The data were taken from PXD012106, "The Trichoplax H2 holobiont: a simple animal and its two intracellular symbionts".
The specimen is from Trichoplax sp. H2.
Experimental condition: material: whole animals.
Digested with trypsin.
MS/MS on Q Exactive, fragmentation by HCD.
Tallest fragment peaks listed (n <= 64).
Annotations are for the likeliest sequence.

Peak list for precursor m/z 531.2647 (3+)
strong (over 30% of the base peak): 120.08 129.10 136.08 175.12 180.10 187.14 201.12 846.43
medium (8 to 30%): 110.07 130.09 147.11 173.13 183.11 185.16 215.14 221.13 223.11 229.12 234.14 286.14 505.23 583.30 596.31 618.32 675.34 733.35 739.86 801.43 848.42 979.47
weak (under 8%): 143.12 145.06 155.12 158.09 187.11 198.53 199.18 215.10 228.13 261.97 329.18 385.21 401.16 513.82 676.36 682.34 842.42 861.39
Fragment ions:
- y1-H2O, 129.10
- Imm-Y, 136.08
- a2, 201.12
- y1, 147.11
- b2, 229.12
- y8, 848.42
- Imm-H, 110.07
- y1-NH3, 130.09
- y9, 979.47
- y11^2+, 596.31
- y2, 234.14
- y14^2+, 739.86
- int N[+0.9840]GL, 286.14
- y5, 583.30
- y13^2+, 682.34
- b4, 401.16
- int N[+0.9840]GLV, 385.21
Top hit: LDN[+0.9840]GLVMGHAYSVSK (95%)
Mods: deamidation on N3
Calculated monoisotopic mass: 1590.7712 Da
Share of listed intensity explained: 37%
Bond coverage: 8 of 14
Protein: Calpain-3 (TRIADDRAFT_63582, B3RJS5)
Location: 232-246
Measured neutral mass: 1590.772 Da
Stretches of unproven order: N3-G4, L5-V6, G8-A10, Y11-V13